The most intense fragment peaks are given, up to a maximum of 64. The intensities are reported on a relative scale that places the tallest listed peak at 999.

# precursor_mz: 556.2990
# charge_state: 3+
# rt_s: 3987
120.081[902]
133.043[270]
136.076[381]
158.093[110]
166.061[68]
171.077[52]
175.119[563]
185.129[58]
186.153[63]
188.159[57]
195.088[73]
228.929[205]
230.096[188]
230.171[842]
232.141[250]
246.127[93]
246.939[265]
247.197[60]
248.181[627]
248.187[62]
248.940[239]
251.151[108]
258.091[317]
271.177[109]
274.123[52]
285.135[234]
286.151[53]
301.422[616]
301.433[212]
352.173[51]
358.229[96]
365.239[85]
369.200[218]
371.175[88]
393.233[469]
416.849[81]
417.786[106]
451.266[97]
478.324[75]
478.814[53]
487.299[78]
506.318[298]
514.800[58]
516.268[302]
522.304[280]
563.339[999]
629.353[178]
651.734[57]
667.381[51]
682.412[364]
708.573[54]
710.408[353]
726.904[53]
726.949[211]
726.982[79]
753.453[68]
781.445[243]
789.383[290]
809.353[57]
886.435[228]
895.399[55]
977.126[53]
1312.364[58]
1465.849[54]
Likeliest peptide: [+229.1629]-YIGFAPC[+57.0215]IFHGR
Probability: 0.99
Mods: a TMT 6/10/11-plex tag on the N-terminus and carbamidomethylation on C7
Formula: C76[13C]4H116N19[15N]O17S
Intensity explained: 66%
Bond coverage: 11 of 11
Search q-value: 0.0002
Organism: Mus musculus
Precursor neutral mass: 1665.875 Da
Order not fixed by the main ion series: none
Peak annotations:
120.081 F immonium
133.043 C(cam) immonium
136.076 Y immonium
158.093 y1-NH3
175.119 y1
195.088 int. HG
230.096 int. PC[+57.0215]-CO
230.171 tag ion
232.141 y2
246.127 int. C[+57.0215]I-CO
258.091 int. PC[+57.0215]
274.123 int. C[+57.0215]I
285.135 int. FH
352.173 y3-NH3
365.239 a1
369.200 y3
371.175 int. PC[+57.0215]I
393.233 b1
478.324 a2
506.318 b2
516.268 y4
563.339 b3
629.353 y5
682.412 a4
710.408 b4
753.453 a5
781.445 b5
789.383 y6
886.435 y7

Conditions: Species of origin: Mus musculus. The sample: run type: fraction series; material: hippocampus; time: 12 months of age; extract: RIPA-insoluble fraction (8 M urea, 2% SDS); tmt mix: wild type and N40K transgenic; fraction: 36. The proteins had been digested by trypsin. Setup: Q Exactive HF, HCD.